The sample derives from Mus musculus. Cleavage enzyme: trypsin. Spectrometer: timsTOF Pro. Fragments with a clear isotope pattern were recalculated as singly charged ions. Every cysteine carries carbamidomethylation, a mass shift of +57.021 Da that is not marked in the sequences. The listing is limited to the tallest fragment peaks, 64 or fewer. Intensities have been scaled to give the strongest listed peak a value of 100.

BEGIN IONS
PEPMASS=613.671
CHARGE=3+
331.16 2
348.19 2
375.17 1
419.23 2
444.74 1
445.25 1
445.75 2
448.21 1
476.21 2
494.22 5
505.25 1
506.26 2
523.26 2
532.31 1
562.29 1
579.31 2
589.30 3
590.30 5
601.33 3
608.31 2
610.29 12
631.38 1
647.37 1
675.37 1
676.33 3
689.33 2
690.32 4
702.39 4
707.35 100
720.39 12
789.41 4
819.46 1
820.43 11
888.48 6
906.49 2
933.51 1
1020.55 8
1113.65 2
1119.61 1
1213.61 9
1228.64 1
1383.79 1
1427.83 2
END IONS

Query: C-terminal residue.
Arginine [R].

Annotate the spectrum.
523.26,y4
610.29,y5 +S
707.35,y6 +P
820.43,y7 +I
933.51,y8 +L
1020.55,y9 +S
1119.61,y10 +V
331.16,b4
494.22,b5 +Y
720.39,b7 +LL
819.46,b8 +V
906.49,b9 +S
505.25,y4-H2O
689.33,y6-H2O
690.32,y6-NH3
476.21,b5-H2O
589.30,b6-H2O
888.48,b9-H2O
419.23,internal-AAYL

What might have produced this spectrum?
TSAAYLLVSLIPSNSFR
How sure: 99%
Competing matches: n/a